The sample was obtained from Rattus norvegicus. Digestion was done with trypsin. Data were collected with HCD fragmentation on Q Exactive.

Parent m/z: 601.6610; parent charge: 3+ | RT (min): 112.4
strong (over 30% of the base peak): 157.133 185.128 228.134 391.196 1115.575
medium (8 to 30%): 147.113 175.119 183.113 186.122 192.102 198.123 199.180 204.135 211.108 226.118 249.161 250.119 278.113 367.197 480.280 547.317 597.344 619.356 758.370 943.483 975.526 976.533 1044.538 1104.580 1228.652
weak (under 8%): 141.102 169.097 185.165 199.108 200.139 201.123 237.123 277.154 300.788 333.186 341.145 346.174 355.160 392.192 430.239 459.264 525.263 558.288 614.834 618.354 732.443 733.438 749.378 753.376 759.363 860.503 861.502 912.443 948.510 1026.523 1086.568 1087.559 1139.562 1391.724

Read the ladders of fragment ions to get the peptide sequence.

The 3+ precursor at m/z 601.6610 corresponds to a neutral mass of 1801.961 Da.

Take water plus a proton (19.018) as the start and read the y series from the C-terminus:
y1 147.113: +128.095 = K
y2 204.135: +57.022 = G
y3 367.197: +163.062 = Y
y4 480.280: +113.083 = L/I
y6 758.370: +278.090 = maybe D + Y, or F + M, or M + M(+15.99); order not shown
y7 943.483: +185.113 = K(+57.02)
y8 1044.538: +101.055 = T
y9 1115.575: +71.037 = A
y10 1228.652: +113.077 = L/I
y11 1391.724: +163.072 = Y
Intact peptide (MH+) less the final y ion: 411.24 = an open gap

b series, read from the N-terminus, starting from a proton (1.007):
b2 185.128: +184.121 = maybe A + L/I; order not shown
b? 860.503: +675.375 = an open gap

Given the precursor mass, the b ion at 185.128 and the y ion at 1391.724 break bonds that are 227.12 apart: maybe A + R, or L/I + N, or Q + V; order not shown

From these steps alone: [gap 184.121][gap 227.12]YLATK(cam)[gap 278.090]LYGK. Each L may be isoleucine.

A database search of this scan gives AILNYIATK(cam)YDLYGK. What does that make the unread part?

AI weighs 184.121, for the gap of 184.121.
LN weighs 227.127, for the gap of 227.12.
YD weighs 278.090, for the gap of 278.090.
Its calculated mass is 1801.961 Da, and the precursor gives 1801.961.

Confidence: highly likely, 90%
Ion assignments:
- 147.113: y(1)
- 157.133: a(2)
- 185.128: b(2)
- 186.122: y(2)-H2O
- 200.139: int LN-CO
- 204.135: y(2)
- 228.134: int LN
- 249.161: int YI-CO
- 250.119: int NY-CO
- 277.154: int YI
- 278.113: int NY
- 367.197: y(3)
- 391.196: int LNY
- 480.280: y(4)
- 558.288: y(9)++
- 614.834: y(10)++
- 753.376: y(12)++
- 758.370: y(6)
- 860.503: b(8)
- 943.483: y(7)
- 1026.523: y(8)-H2O
- 1044.538: y(8)
- 1115.575: y(9)
- 1228.652: y(10)
- 1391.724: y(11)